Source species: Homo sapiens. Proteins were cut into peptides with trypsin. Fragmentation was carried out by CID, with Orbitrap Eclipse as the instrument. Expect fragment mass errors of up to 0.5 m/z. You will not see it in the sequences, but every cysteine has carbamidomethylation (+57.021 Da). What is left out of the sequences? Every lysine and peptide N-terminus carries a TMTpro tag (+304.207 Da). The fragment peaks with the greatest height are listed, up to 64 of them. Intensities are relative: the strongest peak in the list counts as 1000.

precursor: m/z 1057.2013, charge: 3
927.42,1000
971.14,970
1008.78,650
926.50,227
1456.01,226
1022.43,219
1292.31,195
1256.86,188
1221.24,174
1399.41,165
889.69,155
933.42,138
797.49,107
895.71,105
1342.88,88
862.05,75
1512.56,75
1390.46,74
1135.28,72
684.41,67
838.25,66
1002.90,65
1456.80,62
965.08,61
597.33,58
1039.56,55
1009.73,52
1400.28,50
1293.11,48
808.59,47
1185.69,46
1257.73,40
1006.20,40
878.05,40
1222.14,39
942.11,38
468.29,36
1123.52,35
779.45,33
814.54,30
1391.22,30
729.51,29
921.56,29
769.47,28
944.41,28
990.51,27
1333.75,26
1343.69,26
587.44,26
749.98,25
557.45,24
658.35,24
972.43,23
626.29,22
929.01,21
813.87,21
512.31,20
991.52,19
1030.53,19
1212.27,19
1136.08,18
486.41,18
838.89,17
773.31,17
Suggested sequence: AACEQLHQQQQQQQEETAAATLLLQ
Assignment confidence: confident
PTMs: only the fixed ones | Error: +0.8 ppm | Backbone bonds with an ion: 15 of 24 | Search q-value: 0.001 | Organism: Homo sapiens | Stretches of unproven order: A1-Q10
Assignments:
y4-18	468.29
y4	486.41
y5	587.44
y6	658.35
y7	729.51
b10(2+)	749.98
b11(2+)	813.87
b12(2+)	878.05
b13-17(2+) or b13-18(2+)	933.42
b13(2+)	942.11
b14(2+)	1006.20
y10	1030.53
b16(2+)	1135.28
b17(2+)	1185.69
b18(2+)	1221.24
b19(2+)	1256.86
b20(2+)	1292.31
b21(2+)	1342.88
b22(2+)	1399.41
b23(2+)	1456.01
b24(2+)	1512.56